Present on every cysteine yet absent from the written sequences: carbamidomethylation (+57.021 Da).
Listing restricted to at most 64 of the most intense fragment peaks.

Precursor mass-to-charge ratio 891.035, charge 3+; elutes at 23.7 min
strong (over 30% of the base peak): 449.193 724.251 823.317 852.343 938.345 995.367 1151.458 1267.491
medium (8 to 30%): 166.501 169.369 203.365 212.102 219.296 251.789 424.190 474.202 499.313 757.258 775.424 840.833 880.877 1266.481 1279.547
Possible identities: {"KTPNFDQKDTDDDGVGDVCDNCR": "90%"}
PTMs: only the fixed ones | Calculated mass: 2670.0922 Da | Bond coverage: 7 of 22 | From protein: YD repeat protein (Fjoh_0606, A5FMC0) | Residues: 3210-3232 | Taxon: Flavobacterium johnsoniae | Neutral mass: 2670.083 Da
Matched peaks:
internal-PN: 212.102
y3: 449.193
internal-PNFD: 474.202
y5: 724.251
y6: 823.317
y7: 938.345
y8: 995.367
y10: 1151.458
y11: 1266.481
y11 iso1: 1267.491

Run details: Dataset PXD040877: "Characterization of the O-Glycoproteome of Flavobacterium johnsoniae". Organism(s): Flavobacterium johnsoniae UW101. Conditions of this sample: strain: UW101; extract: SDS-PAGE gel bands, trypsin digest. enzyme=trypsin. The peptides were measured on Orbitrap Fusion Lumos.